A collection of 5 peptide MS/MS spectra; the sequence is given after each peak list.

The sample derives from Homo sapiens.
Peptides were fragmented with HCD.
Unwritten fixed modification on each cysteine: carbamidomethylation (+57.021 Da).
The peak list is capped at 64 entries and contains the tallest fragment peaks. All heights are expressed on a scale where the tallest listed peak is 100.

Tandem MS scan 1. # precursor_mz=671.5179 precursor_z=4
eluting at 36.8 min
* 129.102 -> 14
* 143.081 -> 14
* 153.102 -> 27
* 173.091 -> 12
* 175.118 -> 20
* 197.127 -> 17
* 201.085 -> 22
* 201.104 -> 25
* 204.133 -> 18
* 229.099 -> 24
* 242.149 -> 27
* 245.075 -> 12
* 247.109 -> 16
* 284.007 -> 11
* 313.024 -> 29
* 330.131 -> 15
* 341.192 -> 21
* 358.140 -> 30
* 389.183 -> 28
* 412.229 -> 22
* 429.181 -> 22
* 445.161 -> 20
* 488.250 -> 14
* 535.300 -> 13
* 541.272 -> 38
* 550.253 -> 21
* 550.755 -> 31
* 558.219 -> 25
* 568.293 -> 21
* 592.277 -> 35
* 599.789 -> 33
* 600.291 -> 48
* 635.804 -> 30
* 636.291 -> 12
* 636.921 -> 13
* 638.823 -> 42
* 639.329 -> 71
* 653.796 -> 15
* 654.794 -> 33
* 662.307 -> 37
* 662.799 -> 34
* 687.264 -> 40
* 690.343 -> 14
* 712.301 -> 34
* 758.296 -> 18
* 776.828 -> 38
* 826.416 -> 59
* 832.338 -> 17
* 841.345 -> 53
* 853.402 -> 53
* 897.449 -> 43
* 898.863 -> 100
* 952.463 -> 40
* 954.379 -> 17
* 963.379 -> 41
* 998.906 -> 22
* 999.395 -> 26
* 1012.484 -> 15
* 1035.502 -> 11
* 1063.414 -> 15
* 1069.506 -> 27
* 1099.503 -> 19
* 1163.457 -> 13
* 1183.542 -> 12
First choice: PMEAEEAEDEEDDRDEEEMTKR (99%)
Formula: C104H163N29O50S2 | Precursor mass error: -4.5 ppm | Protein match: Cell division cycle and apoptosis regulator protein 1 (CCAR1, Q8IX12) | Order taken from the database: P1-M2, D13-E18, M19-K21
Identified fragments:
y1 175.12
a2 201.10
b2 229.10
b3 358.14
b4 429.18
y4 535.30
b5 558.22
y10^2 654.79
b6 687.26
y11^2 712.30
b7 758.30
y12^2 776.83
y13-H2O^2 832.34
y13^2 841.35
y14^2 898.86
y15-H2O^2 954.38
y15^2 963.38
y16^2 998.91
y17^2 1063.41
y19^2 1163.46

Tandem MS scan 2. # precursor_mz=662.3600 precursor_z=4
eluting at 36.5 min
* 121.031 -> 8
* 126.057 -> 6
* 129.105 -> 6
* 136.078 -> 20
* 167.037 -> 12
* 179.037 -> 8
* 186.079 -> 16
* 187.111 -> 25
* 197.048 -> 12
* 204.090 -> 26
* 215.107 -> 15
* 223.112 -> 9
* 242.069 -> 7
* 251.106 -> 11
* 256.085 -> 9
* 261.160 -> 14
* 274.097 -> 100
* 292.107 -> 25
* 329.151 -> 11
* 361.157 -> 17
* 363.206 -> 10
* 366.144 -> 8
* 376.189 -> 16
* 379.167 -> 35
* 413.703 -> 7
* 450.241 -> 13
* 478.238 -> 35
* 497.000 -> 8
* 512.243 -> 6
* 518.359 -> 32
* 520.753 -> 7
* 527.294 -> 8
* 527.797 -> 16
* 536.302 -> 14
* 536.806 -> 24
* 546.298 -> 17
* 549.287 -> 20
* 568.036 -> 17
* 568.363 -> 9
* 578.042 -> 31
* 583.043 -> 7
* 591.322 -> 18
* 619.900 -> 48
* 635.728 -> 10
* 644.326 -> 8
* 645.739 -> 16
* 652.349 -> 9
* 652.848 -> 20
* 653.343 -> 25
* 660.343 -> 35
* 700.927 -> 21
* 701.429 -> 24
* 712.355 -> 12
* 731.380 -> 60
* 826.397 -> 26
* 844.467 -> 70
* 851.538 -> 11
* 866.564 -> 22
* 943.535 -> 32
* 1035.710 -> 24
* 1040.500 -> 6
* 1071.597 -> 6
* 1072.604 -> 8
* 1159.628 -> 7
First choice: [+43.0058]-LNRQKDVKDGKYSQVLANGLDNK (90%)
Formula: C112H188N36O38 | Precursor mass error: +8.4 ppm | Protein match: Small ribosomal subunit protein uS13 (RPS18, P62269) | Order taken from the database: L1-S13, G19-L20, N22-K23
Identified fragments:
a1 129.11
Imm-Y 136.08
y2 261.16
int YSQ-H2O 361.16
y3 376.19
int YSQ 379.17
int YSQV 478.24
y10-H2O^2 527.29
y10^2 536.30
y5 546.30
y12-H2O^2 652.35
y6 660.34
y7 731.38
y8 844.47
y9 943.54
y10 1071.60
y10 M+1 1072.60

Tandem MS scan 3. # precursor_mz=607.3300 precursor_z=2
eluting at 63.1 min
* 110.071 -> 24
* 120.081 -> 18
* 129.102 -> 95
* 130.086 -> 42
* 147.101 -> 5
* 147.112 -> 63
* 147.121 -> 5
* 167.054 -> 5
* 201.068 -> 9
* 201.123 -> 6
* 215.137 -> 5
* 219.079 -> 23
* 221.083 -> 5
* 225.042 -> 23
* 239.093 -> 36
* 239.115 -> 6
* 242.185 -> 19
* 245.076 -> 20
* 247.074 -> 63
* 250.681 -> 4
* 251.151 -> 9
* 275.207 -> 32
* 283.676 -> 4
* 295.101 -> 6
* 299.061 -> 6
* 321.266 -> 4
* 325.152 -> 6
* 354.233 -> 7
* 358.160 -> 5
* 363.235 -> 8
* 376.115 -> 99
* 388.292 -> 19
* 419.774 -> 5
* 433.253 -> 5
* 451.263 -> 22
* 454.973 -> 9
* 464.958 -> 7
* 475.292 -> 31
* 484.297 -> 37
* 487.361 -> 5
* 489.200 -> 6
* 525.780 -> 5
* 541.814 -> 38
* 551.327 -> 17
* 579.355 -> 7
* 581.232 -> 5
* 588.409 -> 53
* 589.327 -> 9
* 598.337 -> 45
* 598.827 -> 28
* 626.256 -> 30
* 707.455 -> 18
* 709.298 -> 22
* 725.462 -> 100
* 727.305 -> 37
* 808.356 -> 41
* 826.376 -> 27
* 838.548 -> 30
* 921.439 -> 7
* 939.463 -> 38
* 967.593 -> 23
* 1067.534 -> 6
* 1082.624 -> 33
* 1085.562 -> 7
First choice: MDEIHTVLKK (99%)
Formula: C53H92N14O16S | Precursor mass error: -6.7 ppm | Protein match: Cell division cycle and apoptosis regulator protein 1 (CCAR1, Q8IX12) | Order taken from the database: none
Identified fragments:
Imm-H 110.07
y1-H2O 129.10
y1-NH3 130.09
y1 147.11
int TV 201.12
a2 219.08
int HT 239.12
int LK 242.19
int DE 245.08
b2 247.07
int IH 251.15
y2 275.21
y6-H2O^2 354.23
int DEI 358.16
y6^2 363.24
b3 376.12
y3 388.29
y7^2 419.77
int IHTV 451.26
y8-H2O^2 475.29
y8^2 484.30
y4 487.36
b4 489.20
y9^2 541.81
y5 588.41
precursor-H2O^2 598.34
precursor-NH3^2 598.83
b5 626.26
y6-H2O 707.46
b6-H2O 709.30
y6 725.46
b6 727.31
b7-H2O 808.36
b7 826.38
y7 838.55
b8-H2O 921.44
b8 939.46
y8 967.59
y9 1082.62

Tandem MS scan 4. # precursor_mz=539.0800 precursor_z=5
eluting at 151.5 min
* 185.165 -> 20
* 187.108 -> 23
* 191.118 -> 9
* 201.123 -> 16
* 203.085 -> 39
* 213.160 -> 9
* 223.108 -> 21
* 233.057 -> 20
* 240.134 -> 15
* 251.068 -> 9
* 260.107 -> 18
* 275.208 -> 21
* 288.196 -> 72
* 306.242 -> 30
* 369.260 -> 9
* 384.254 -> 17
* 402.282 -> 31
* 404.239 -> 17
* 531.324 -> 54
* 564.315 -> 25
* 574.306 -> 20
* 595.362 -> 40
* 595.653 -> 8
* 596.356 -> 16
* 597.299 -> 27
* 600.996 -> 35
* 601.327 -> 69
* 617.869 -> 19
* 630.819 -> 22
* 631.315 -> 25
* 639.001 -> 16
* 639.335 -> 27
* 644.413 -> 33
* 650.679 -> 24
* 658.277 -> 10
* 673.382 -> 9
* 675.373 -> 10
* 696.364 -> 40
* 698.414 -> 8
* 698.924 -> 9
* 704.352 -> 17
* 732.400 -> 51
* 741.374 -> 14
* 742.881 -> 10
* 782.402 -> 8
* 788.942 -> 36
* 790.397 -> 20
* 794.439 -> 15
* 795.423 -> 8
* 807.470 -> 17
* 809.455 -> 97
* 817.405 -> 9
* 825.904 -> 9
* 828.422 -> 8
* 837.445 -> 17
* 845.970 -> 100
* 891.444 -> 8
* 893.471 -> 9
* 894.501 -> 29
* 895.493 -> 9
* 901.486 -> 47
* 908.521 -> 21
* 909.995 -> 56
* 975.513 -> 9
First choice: [+43.0058]-LGGNGKATMQNLNDRLASYLEKVR (90%)
Formula: C113H191N37O37S | Precursor mass error: -10.6 ppm | Protein match: Keratin, type I cytoskeletal 23 (KRT23, Q9C075) | Order taken from the database: L1-T8, R15-A17, K22-R24
Identified fragments:
y3 402.28
y6^2 404.24
y4 531.32
y14^3 564.32
y10^2 617.87
y5 644.41
y16^3 650.68
y11^2 675.37
y12^2 732.40
y13^2 788.94
y6 807.47
y14-NH3^2 837.45
y14^2 845.97
y7 894.50
y15-NH3^2 901.49
y15^2 910.00
y16^2 975.51

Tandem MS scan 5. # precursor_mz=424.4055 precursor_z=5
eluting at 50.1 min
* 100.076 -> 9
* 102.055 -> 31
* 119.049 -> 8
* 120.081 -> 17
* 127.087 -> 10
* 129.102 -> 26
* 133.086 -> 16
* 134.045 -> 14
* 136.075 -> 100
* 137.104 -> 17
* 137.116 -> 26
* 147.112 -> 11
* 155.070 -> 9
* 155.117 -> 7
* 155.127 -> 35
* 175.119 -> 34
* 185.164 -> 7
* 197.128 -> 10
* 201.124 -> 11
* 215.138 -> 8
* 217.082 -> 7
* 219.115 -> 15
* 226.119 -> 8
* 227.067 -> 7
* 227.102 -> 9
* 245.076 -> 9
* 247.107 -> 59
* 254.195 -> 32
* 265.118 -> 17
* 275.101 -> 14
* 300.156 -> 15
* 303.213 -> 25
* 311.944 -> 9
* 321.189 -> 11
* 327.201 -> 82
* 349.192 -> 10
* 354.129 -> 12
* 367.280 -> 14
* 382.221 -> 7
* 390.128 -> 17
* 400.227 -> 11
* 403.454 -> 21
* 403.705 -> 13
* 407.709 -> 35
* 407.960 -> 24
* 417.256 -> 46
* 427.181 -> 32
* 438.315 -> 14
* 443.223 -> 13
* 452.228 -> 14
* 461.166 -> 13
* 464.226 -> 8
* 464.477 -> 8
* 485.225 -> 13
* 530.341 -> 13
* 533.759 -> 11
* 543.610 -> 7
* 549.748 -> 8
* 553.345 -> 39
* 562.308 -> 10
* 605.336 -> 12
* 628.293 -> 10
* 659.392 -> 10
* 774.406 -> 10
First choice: M[+15.9949]VEDYRNKYEDEINKR (99%)
Formula: C89H140N26O32S | Precursor mass error: +3.0 ppm | Protein match: Keratin, type II cytoskeletal 1 (KRT1, P04264) | Order taken from the database: M1-V2, E3-K8
Identified fragments:
Imm-E 102.06
Imm-Y 136.08
y1 175.12
a2 219.12
b2 247.11
y2 303.21
y5-H2O^2 321.19
y3-NH3 400.23
y3 417.26
b4-CH4SO 427.18
y7-H2O^2 443.22
y7^2 452.23
y4 530.34
y8^2 533.76
int YRNK 562.31
y5 659.39
y6 774.41